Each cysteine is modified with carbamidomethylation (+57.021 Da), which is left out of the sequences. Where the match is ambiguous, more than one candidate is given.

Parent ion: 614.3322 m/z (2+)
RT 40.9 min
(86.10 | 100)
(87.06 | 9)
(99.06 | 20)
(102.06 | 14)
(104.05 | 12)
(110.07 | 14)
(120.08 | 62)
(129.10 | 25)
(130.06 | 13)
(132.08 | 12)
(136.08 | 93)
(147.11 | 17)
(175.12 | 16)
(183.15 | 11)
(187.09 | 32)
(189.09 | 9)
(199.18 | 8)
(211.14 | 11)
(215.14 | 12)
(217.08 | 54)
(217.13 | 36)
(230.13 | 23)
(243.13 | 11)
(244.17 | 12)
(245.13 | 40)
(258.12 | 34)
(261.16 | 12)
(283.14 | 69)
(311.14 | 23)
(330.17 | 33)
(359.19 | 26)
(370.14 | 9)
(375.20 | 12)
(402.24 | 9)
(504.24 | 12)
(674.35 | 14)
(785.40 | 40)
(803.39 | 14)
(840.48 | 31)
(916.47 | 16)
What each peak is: 86.10 is imm L/I | 217.08 is b2+ | 785.40 is y7+ | 330.17 is b3+ | 359.19 is y3+ | 129.10 is y1-H2O+ | 147.11 is y1+ | 102.06 is imm E | 189.09 is a2+
Interpretation: SELIPESLPDK (probable, 90%)
PTMs: none | Formula: C54H90N12O20 | Precursor error: +8.5 ppm | Bonds covered: 5 of 10 | Measured neutral mass: 1226.650 Da | Residues whose order the peaks leave open: S1-E2, P5-L8, P9-D10
Looks chimeric with: YFLEAVENNK [z=2] - 261.16 is y2+ | 311.14 is b2+ | 375.20 is y3+ | 504.24 is y4+ | 674.35 is y6+ | 803.39 is y7+ | 916.47 is y8+

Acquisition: Cleavage enzyme: trypsin. Dissociation method: HCD.